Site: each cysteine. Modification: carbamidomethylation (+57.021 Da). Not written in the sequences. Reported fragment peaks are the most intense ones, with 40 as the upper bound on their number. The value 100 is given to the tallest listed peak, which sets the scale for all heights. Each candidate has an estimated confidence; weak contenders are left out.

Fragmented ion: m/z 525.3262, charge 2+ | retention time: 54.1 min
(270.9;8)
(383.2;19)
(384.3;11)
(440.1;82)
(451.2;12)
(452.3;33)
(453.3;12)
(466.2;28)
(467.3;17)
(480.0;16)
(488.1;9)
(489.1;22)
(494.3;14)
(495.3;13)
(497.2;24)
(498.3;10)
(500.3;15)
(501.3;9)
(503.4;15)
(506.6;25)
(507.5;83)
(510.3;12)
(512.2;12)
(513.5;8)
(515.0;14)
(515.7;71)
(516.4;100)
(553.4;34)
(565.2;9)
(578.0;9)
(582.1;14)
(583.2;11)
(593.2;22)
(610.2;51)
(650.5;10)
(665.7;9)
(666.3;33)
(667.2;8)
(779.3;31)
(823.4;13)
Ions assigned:
m/z 383.2: y3
m/z 440.1: y4
m/z 553.4: y5
m/z 666.3: y6
m/z 779.3: y7
m/z 270.9: b3
m/z 497.2: b5
m/z 610.2: b6
m/z 516.4: precursor-H2O++
m/z 498.3: b5 13C
Best match: GNVILIGTTR[Label:13C(6)] (99%)
Formula: C39[13C]6H82N14O14 | Calculated monoisotopic mass: 1048.6336 Da | Intensity explained: 41% | Bond coverage: 5 of 9 | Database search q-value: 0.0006 | Protein match: Echinoderm microtubule-associated protein-like 1 (Eml1, Q05BC3) | Residues: 513-522

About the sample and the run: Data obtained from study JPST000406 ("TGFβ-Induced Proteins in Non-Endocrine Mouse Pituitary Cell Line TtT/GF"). The sample under study is from Mus musculus. The sample: strain: TtT/GF; material: cultured cells; silac mix: vehicle (light) and SB431542 TGFβ receptor I inhibitor (heavy); fraction: fraction 24. Digestion: trypsin. Note that the instrument was LTQ Orbitrap. Fragments were measured at unit resolution, so match them within 0.5 m/z.